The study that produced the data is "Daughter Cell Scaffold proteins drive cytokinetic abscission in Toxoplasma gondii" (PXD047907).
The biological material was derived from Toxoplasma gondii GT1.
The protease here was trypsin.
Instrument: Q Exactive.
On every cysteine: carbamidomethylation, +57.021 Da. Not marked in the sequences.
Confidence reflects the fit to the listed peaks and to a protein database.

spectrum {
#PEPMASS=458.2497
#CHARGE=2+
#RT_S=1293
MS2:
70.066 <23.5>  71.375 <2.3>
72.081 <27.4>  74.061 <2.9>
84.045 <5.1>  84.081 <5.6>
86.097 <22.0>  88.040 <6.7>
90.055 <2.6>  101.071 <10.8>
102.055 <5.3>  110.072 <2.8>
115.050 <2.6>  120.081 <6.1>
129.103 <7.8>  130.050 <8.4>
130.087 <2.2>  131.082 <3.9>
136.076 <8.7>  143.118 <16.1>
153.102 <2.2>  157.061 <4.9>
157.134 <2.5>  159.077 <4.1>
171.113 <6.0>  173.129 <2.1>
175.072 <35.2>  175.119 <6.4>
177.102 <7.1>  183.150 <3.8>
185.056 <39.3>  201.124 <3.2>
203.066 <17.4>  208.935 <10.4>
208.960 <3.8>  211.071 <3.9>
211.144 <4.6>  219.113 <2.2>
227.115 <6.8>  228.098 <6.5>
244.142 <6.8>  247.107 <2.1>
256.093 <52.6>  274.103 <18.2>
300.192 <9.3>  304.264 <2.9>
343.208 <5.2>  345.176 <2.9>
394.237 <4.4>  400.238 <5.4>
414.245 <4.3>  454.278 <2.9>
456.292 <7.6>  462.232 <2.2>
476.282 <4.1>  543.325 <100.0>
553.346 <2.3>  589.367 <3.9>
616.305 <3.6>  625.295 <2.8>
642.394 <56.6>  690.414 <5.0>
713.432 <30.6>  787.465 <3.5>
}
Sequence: DSAVSRPLA
Reliability: 0.99
Molecular formula: C38H66N12O14
Theoretical neutral mass: 914.4821 Da
Precursor mass error: +2.9 ppm
Bond coverage: 6 of 8
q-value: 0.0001
Taxon: Toxoplasma gondii
Precursor neutral mass: 914.485 Da
Ion assignments:
mz,ion
90.055,y1
300.192,y3
456.292,y4
543.325,y5
642.394,y6
713.432,y7
203.066,b2
274.103,b3
616.305,b6
185.056,b2-H2O
256.093,b3-H2O
88.040,a1
175.072,a2
131.082,int(SA-CO)
143.118,int(AV-CO)
159.077,int(SA)
171.113,int(AV)
183.150,int(PL-CO)
211.144,int(PL)
244.142,int(SR)
343.208,int(VSR)
345.176,int(SAVS)
414.245,int(AVSR)
454.278,int(SRPL)
70.066,Imm-P
72.081,Imm-V
86.097,Imm-L/I